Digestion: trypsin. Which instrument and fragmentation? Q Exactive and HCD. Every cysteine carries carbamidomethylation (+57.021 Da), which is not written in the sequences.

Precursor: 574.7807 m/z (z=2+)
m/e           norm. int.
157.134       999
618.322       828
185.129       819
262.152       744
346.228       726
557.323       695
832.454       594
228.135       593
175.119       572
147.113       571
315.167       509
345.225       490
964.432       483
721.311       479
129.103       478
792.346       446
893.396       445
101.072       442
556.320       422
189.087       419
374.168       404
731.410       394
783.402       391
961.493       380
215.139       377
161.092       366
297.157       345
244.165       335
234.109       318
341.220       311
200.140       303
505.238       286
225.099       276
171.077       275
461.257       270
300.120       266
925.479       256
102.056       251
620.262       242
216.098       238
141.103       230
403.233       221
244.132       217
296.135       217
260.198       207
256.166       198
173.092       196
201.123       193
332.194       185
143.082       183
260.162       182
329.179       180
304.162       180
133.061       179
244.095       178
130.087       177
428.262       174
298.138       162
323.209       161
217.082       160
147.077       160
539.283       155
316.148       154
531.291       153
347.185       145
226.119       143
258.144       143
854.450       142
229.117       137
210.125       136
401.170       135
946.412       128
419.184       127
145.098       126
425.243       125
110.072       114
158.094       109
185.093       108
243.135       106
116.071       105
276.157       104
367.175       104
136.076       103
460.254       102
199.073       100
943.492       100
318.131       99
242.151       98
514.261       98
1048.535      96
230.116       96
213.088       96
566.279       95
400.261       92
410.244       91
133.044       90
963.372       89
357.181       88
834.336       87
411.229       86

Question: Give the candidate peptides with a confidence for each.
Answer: ALATATDQDSR, 0.99

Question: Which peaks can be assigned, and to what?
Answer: 101.07 = imm Q, 157.13 = a2, 158.09 = y1-NH3, 175.12 = y1, 185.13 = b2, 226.12 = int(ATA-H2O), 244.13 = int(ATA), 256.17 = b3, 262.15 = y2, 410.24 = b5-H2O, 505.24 = y4, 620.26 = y5, 721.31 = y6, 792.35 = y7, 893.40 = y8, 946.41 = y9-H2O, 964.43 = y9
Likely interfering peptide: TSETLSQAGQK/2 at m/z 575.29, with 147.11 = y1, 189.09 = b2, 318.13 = b3, 332.19 = y3, 403.23 = y4, 531.29 = y5, 618.32 = y6, 731.41 = y7, 832.45 = y8, 961.49 = y9, 1048.54 = y10